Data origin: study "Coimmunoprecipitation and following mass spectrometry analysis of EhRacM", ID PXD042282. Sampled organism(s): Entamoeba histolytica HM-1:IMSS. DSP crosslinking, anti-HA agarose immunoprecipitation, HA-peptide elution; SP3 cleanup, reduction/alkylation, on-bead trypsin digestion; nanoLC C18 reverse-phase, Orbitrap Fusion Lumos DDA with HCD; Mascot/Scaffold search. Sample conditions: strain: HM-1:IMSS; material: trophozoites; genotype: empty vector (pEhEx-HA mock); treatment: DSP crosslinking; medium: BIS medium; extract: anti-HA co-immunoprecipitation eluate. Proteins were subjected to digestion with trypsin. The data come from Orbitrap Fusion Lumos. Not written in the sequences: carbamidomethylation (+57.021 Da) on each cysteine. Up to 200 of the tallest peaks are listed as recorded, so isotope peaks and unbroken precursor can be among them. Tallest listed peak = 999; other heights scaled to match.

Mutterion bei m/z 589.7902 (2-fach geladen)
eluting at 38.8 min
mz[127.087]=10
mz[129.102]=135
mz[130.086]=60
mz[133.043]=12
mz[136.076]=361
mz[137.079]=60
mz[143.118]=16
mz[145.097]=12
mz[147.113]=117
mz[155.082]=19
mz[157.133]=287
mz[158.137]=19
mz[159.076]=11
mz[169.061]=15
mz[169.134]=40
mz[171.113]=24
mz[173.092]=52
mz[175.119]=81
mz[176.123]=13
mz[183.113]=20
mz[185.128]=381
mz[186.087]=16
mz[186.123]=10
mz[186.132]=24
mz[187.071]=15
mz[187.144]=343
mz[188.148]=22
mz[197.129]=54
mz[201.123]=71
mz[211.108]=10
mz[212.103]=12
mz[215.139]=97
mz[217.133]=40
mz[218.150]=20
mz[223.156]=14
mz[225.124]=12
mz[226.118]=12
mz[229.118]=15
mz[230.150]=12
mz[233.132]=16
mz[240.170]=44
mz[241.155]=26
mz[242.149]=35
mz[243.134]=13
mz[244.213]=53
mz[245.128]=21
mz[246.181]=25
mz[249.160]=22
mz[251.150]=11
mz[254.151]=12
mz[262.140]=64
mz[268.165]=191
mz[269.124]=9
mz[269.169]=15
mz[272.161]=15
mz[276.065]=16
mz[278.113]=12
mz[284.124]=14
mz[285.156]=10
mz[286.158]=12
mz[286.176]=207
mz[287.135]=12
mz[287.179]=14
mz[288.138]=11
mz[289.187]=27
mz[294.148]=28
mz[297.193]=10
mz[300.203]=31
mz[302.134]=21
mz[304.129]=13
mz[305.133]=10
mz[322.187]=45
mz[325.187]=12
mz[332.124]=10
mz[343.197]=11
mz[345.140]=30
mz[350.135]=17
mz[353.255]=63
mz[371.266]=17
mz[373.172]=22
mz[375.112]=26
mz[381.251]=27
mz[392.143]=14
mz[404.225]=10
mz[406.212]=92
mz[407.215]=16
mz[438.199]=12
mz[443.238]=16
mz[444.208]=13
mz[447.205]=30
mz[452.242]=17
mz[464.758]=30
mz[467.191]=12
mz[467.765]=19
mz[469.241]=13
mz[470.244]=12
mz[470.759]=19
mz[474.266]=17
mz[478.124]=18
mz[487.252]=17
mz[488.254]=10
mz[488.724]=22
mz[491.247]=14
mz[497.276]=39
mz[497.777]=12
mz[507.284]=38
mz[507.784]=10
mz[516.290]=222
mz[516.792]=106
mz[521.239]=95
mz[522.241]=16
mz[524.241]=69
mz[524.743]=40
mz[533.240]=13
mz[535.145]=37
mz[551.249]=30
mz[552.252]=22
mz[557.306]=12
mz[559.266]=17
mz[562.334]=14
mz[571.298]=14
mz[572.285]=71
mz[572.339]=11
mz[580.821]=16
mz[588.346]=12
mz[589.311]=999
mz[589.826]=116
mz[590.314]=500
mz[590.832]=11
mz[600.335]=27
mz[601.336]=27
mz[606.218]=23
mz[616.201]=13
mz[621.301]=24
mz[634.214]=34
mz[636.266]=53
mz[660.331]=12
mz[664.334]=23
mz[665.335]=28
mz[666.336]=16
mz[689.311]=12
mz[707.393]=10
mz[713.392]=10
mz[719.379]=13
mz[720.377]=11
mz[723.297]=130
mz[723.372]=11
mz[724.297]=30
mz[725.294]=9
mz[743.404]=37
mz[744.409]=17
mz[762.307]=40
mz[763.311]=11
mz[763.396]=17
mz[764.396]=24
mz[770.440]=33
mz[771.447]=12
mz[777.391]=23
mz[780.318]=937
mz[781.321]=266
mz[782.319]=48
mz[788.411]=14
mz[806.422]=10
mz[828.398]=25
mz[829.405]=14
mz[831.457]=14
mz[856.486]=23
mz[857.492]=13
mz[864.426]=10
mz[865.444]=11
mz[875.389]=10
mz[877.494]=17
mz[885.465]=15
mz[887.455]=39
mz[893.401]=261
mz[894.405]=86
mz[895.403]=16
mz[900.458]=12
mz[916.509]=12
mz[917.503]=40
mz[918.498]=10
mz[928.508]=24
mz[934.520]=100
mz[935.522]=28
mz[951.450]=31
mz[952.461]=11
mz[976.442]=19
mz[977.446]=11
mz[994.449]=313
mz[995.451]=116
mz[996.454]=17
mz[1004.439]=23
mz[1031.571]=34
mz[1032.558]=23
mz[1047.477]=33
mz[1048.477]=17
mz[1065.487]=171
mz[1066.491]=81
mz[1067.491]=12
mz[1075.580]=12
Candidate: IATLGSDDCVK [0.99]
Monoisotopic mass: 1177.5649 Da | Share of listed intensity explained: 51% | Cleavages seen: 10 of 10 | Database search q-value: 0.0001
Annotation: 129.10 y1-18; 130.09 y1-17; 133.04 C(cam) immonium; 143.12 internal-LG-28; 145.10 internal-AT-28; 147.11 y1; 155.08 internal-AT-18; 157.13 a2; 158.14 a2+i; 171.11 internal-LG; 173.09 internal-AT; 185.13 b2; 186.13 b2+i; 187.14 internal-TL-28; 188.15 internal-TL-28+i; 197.13 internal-TL-18; 215.14 internal-TL; 246.18 y2; 254.15 internal-TLG-18; 268.17 b3-18; 269.17 b3-18+i; 272.16 internal-TLG; 276.07 internal-DC; 286.18 b3; 287.18 b3+i; 343.20 internal-ATLG; 373.17 internal-LGSD; 375.11 internal-GSDD; 381.25 b4-18; 406.21 y3; 407.22 y3+i; 438.20 y8-18^2; 447.21 y8^2; 478.12 internal-SDDC; 488.72 y9-18^2; 521.24 y4; 522.24 y4+i; 524.24 y10-18^2; 524.74 y10-18^2+i; 636.27 y5; 723.30 y6; 724.30 y6+i; 725.29 y6+2i; 762.31 y7-18; 763.31 y7-18+i; 780.32 y7; 781.32 y7+i; 782.32 y7+2i; 875.39 y8-18; 893.40 y8; 894.41 y8+i; 895.40 y8+2i; 976.44 y9-18; 977.45 y9-18+i; 994.45 y9; 995.45 y9+i; 996.45 y9+2i; 1047.48 y10-18; 1048.48 y10-18+i; 1065.49 y10; 1066.49 y10+i; 1067.49 y10+2i
Further peaks fit a co-eluting peptide: EVSSGVM(+15.99)ALDR, 2+, precursor 590.29. Ions: 175.12 y1; 229.12 b2; 474.27 y4; 621.30 y5; 777.39 y7; 864.43 y8; 951.45 y9